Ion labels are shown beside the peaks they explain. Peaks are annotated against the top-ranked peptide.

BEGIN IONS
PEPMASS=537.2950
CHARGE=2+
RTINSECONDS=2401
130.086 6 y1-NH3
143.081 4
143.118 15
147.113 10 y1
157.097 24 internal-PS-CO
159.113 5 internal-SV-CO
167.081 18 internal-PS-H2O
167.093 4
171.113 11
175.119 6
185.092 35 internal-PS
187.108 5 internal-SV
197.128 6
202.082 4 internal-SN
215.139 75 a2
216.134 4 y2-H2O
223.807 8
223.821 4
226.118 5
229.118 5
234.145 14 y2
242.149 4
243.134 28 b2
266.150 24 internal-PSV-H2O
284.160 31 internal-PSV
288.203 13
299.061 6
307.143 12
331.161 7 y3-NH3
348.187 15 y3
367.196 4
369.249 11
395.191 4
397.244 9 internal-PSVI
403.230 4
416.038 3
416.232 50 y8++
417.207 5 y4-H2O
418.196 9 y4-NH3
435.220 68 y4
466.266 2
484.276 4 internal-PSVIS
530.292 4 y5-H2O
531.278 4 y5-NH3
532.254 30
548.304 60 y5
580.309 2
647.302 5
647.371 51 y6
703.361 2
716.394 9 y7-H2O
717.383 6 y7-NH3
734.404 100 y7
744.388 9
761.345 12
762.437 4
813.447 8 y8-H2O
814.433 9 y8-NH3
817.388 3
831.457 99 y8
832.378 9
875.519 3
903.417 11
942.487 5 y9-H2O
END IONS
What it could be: {"IEPSVISNSK": "99%"}
Chemical formula: C46H80N12O17
Explained intensity: 78%
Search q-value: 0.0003
Protein match: 2-hydroxyacyl-CoA lyase (KK1_010833, A0A151TX24)

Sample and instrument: Material from Cajanus cajan was analysed. Sample details: material: leaf. The protease here was trypsin. Data acquired on Q Exactive HF.